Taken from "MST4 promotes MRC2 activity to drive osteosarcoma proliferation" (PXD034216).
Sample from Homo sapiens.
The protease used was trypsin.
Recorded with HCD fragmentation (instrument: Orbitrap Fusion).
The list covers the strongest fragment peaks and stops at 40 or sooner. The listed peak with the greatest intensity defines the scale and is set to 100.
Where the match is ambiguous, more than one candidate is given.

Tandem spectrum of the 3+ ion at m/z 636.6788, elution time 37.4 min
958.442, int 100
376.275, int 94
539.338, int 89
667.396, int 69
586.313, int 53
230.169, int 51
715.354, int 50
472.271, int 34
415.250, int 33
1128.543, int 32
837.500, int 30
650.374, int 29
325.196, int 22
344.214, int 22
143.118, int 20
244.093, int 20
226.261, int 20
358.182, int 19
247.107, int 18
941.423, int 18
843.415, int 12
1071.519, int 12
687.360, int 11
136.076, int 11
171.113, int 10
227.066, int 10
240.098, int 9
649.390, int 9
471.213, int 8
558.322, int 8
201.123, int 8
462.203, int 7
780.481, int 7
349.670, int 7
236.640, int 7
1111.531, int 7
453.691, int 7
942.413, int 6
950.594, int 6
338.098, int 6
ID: [+229.1629]-NAGNEQDLGIQYK[+229.1629]
Confidence: confident, 99%
Modified residues: a TMT 6/10/11-plex tag on the N-terminus and a TMT 6/10/11-plex tag on K13; Theoretical neutral mass: 1907.0154 Da; Intensity explained: 82%; Cleavages seen: 12 of 12; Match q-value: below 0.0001; Taxon: Homo sapiens; Precursor neutral mass: 1907.015 Da
Fragment ions:
ion	m/z
y1	376.28
y2	539.34
y3	667.40
y4	780.48
y5	837.50
y6	950.59
b1	344.21
b2	415.25
b3	472.27
b4	586.31
b5	715.35
b6	843.42
b7	958.44
b8	1071.52
b9	1128.54
y3-H2O	649.39
y3-NH3	650.37
a4	558.32
a5	687.36
internal LG-CO	143.12
internal LG	171.11
internal NE	244.09
Y immonium	136.08
intact tag	230.17